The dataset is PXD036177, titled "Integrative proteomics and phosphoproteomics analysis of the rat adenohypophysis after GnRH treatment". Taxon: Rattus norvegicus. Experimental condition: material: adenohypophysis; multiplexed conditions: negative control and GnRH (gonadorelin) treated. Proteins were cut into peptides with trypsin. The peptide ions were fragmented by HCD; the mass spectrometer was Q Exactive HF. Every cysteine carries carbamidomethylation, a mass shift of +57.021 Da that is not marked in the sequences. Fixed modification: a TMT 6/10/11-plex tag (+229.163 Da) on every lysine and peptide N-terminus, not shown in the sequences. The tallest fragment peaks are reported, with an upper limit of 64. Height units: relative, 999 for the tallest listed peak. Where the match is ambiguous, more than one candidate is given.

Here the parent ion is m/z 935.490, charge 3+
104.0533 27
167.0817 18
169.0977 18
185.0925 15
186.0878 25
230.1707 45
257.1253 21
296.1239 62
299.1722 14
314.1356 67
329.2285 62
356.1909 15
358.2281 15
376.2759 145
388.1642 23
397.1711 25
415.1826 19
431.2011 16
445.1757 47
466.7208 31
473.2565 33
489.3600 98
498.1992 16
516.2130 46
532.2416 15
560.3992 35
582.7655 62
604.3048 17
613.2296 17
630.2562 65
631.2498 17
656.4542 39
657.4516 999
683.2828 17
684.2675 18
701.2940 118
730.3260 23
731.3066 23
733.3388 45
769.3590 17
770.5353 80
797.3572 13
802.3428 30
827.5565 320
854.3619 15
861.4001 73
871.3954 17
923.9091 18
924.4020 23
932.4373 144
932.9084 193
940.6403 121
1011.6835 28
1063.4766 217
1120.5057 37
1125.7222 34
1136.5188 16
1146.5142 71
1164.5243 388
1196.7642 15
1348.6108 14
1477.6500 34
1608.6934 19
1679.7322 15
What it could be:
1. QDMEQAMTPSEMANALGLPALK, probability 0.99
Modifications: only the fixed ones; Monoisotopic mass: 2803.4324 Da; Matched intensity: 81%; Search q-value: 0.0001; Taxon: Rattus norvegicus; Order not fixed by the main ion series: M3-E4, P9-S10
Ion assignments:
104.0533 27 M immonium
167.0817 18 int. PS-H2O
169.0977 18 int. PA
185.0925 15 int. PS
186.0878 25 int. AN
230.1707 45 whole tag
257.1253 21 int. ANA
296.1239 62 int. PSE-H2O
299.1722 14 int. NAL
314.1356 67 int. PSE
329.2285 62 y_4++
356.1909 15 int. NALG
358.2281 15 b_1
376.2759 145 y_1
388.1642 23 int. MANA
397.1711 25 none
415.1826 19 int. TPSE
431.2011 16 none
445.1757 47 int. PSEM
466.7208 31 none
473.2565 33 b_2
489.3600 98 y_2
498.1992 16 none
516.2130 46 int. PSEMA
532.2416 15 none
560.3992 35 y_3
582.7655 62 none
604.3048 17 none
613.2296 17 none
630.2562 65 int. PSEMAN
631.2498 17 none
656.4542 39 none
657.4516 999 y_4
683.2828 17 none
684.2675 18 none
701.2940 118 none
730.3260 23 none
731.3066 23 none
733.3388 45 b_4
769.3590 17 none
770.5353 80 y_5
797.3572 13 none
802.3428 30 none
827.5565 320 y_6
854.3619 15 none
861.4001 73 b_5
871.3954 17 none
923.9091 18 none
924.4020 23 none
932.4373 144 b_6
932.9084 193 none
940.6403 121 y_7
1011.6835 28 y_8
1063.4766 217 b_7
1120.5057 37 none
1125.7222 34 y_9
1136.5188 16 none
1146.5142 71 b_8-H2O
1164.5243 388 b_8
1196.7642 15 y_10
1348.6108 14 b_10
1477.6500 34 b_11
1608.6934 19 b_12
1679.7322 15 b_13